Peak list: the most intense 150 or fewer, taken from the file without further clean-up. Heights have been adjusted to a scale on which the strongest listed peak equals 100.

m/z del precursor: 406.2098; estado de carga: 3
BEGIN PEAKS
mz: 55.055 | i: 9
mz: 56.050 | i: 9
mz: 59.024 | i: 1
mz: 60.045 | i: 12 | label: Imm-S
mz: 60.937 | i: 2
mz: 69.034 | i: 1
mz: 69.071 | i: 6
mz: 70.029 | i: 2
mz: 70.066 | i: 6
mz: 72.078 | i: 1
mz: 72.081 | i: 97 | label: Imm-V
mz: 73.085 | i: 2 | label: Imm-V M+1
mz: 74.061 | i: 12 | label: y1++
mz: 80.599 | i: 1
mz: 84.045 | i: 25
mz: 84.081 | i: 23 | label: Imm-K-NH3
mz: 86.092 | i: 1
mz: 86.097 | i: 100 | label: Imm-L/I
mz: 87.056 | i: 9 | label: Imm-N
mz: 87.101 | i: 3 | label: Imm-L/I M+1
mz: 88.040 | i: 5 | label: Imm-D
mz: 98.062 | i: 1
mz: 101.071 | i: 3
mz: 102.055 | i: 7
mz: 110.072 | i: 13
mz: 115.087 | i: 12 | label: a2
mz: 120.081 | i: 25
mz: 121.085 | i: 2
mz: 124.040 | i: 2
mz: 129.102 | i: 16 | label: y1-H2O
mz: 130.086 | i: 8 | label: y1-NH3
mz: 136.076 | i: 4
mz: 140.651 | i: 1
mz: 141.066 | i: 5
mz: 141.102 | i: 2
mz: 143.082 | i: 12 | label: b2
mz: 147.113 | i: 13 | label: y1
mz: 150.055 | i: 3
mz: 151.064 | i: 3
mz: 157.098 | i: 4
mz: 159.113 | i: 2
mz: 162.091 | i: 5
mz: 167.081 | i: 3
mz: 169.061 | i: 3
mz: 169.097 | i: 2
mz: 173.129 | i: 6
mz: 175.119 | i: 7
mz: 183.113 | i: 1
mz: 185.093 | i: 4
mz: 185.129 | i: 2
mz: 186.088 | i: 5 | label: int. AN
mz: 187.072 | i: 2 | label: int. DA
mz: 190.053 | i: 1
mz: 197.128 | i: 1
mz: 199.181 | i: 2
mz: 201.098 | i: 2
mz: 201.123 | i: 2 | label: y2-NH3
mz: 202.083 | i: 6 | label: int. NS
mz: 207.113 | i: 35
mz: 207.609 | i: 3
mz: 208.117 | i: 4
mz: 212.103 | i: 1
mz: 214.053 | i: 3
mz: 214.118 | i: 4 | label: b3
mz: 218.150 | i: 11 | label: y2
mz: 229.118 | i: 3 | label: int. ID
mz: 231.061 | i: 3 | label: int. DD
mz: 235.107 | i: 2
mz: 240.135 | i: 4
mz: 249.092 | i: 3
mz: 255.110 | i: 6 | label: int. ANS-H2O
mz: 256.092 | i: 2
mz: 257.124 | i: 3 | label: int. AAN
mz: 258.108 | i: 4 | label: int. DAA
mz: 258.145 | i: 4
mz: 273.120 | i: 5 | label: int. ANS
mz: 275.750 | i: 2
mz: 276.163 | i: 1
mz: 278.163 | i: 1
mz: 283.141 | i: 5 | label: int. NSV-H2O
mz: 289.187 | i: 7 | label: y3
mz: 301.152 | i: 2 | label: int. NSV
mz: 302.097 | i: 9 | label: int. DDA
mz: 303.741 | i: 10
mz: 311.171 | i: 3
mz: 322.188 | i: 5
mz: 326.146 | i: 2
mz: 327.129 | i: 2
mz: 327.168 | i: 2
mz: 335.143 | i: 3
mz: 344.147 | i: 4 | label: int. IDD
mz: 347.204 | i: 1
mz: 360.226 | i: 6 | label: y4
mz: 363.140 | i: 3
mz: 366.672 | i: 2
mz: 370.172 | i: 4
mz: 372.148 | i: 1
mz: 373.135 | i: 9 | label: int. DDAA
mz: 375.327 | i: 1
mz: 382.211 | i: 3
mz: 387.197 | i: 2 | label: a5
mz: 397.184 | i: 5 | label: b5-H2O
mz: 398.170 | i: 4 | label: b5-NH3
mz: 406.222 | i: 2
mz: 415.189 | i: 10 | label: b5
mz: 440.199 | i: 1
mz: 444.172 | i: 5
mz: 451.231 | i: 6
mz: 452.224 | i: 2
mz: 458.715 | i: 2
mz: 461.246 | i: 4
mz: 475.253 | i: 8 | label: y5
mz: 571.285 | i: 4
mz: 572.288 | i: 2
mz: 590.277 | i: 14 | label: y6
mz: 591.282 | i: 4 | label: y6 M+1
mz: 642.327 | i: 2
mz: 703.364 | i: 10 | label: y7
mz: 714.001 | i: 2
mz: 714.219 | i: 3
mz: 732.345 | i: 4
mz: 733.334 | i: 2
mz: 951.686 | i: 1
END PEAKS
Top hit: AAANSVIDDAAAK
Chance of being right: 0.99
Mods: none | Theoretical neutral mass: 1215.6095 Da | Share of listed intensity explained: 59% | Backbone bonds with an ion: 10 of 12 | Protein: Exopolysaccharide export protein/domain GumC/Wzc1 (GumC) (R53137_KAKDMLNK_00104, A0ABN9YNG7)

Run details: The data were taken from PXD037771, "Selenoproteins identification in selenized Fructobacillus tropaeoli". In terms of species, the sample is from Fructobacillus tropaeoli. Experimental condition: strain: CRL 2034; material: cell-free extract; medium: MRSf; time: 24 h growth; extract: size-exclusion chromatography selenium peak fraction, trypsin digest. Protease used: trypsin. MS/MS on Q Exactive HF, fragmentation by HCD.